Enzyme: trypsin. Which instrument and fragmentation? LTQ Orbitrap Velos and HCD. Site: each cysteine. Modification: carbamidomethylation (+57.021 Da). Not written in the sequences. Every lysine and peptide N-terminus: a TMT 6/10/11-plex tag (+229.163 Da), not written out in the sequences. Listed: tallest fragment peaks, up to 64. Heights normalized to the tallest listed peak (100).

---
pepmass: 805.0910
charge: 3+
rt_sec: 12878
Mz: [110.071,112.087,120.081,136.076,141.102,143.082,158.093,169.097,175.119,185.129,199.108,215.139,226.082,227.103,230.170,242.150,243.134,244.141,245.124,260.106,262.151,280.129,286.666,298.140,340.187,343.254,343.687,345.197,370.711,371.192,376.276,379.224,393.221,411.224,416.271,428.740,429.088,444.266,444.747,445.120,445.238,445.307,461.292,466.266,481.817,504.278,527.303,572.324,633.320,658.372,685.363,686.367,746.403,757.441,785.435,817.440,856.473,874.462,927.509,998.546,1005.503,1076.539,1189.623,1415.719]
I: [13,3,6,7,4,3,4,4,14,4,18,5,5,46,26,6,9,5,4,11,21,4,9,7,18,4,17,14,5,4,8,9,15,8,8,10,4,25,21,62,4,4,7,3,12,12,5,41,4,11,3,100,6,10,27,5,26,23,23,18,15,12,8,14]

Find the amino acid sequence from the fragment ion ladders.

Precursor (3+) at m/z 805.0910: neutral mass 2412.251 Da.

y ions, from the C-terminus, starting at water plus a proton (19.018):
y1 175.119: +156.101 = R
y2 262.151: +87.032 = S
y4 504.278: +242.127 = possibly E + L/I (order not shown)
y5 633.320: +129.042 = E
y6 746.403: +113.083 = L/I
y7 817.440: +71.037 = A
y8 874.462: +57.022 = G
y9 1005.503: +131.041 = M
y10 1076.539: +71.036 = A
y11 1189.623: +113.084 = L/I
y13 1415.719: +226.096 = possibly E + P (order not shown)
From the last y ion up to MH+: 997.54 = an open gap

The b series is read from the N-terminus and starts from a proton (1.007):
b1 345.197: +344.190 = D with the terminal +229.16
b2 444.266: +99.069 = V
b3 572.324: +128.058 = Q
b4 686.367: +114.043 = N
b5 785.435: +99.068 = V
b6 856.473: +71.038 = A
b7 927.509: +71.036 = A
b8 998.546: +71.037 = A

Together the steps give DVQNVAAA[gap 226.096]LAMGALE[gap 242.127]SR, with each open stretch written as its mass. Any L could be I.

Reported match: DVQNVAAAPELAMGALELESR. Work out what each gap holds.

226.096 = PE (calculated 226.095)
242.127 = LE (calculated 242.127)
Calculated mass 2412.252 Da; observed 2412.251 Da.

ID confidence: firm
Annotated peaks: imm. R-NH3 (112.09), internal-AP-CO (141.10), internal-AA (143.08), y1-NH3 (158.09), internal-AP (169.10), y1 (175.12), internal-LA (185.13), internal-PE-CO (199.11), internal-EL-CO (215.14), internal-PE (227.10), cleaved tag (230.17), internal-VAA (242.15), internal-EL (243.13), y2-H2O (244.14), y2-NH3 (245.12), internal-AMG (260.11), y2 (262.15), internal-APE-H2O (280.13), internal-APE (298.14), internal-PEL (340.19), b1 (345.20), internal-GALE (371.19), internal-APEL (411.22), a2 (416.27), b2 (444.27), y4 (504.28), b3 (572.32), y5 (633.32), a4 (658.37), b4 (686.37), y6 (746.40), a5 (757.44), b5 (785.44), y7 (817.44), b6 (856.47), y8 (874.46), b7 (927.51), b8 (998.55), y9 (1005.50), y10 (1076.54), y11 (1189.62), y13 (1415.72)